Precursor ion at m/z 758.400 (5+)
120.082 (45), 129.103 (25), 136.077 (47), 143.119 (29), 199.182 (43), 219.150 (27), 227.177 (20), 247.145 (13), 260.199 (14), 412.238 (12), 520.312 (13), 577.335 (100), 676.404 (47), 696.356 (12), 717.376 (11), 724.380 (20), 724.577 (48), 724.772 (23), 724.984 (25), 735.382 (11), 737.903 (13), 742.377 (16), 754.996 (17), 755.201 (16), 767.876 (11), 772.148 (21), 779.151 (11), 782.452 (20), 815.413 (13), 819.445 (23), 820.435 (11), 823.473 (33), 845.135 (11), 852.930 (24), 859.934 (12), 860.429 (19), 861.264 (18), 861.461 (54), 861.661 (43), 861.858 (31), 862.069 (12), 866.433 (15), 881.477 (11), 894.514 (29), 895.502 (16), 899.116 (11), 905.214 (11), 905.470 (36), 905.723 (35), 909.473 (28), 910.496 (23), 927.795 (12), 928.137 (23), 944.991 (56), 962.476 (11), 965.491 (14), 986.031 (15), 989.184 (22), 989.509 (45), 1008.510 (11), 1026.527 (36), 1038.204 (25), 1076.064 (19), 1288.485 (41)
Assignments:
y5 520.312
y6 +G 577.335
y7 +V 676.404
y8 +F 823.473
y8++ 412.238
y9 +A 894.514
y14++ 737.903
y15++ +Y 819.445
y18++ +AYV 986.031
y32^5 724.380
b15++ 852.930
b16++ +I 909.473
b17++ +A 944.991
b18++ +Y 1026.527
b19++ +V 1076.064
b24+++ 927.795
b25+++ +L 965.491
b26+++ +A 989.184
b27+++ +F 1038.204
y1-H2O 129.103
a2 143.119
precursor-NH3^5 754.996
int. VF-CO 219.150
int. VF 247.145
immonium F 120.082
immonium Y 136.077
y32^5 iso1 724.577
y32^5 iso2 724.772
precursor-NH3^5 iso1 755.201
b24+++ iso1 928.137
Assignment: GIPVFTEDRDRMTSVIAYVYKN(+0.98)HSLAFVGTKSGK (prob. 0.90)
Modifications: deamidation on N22 | Molecular formula: C170H267N45O51S | Share of listed intensity explained: 55% | Bonds covered: 13 of 33 | From protein: Plexin-A4 (PLXNA4, Q9HCM2) | Protein positions: 421-454 | Species: Homo sapiens | Neutral mass: 3786.964 Da | Residues the ladder does not order: G1-I2, P3-V15, K21-S24, T30-K34

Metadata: The sample comes from Homo sapiens. The digestion used trypsin. The peptide ions were fragmented by HCD.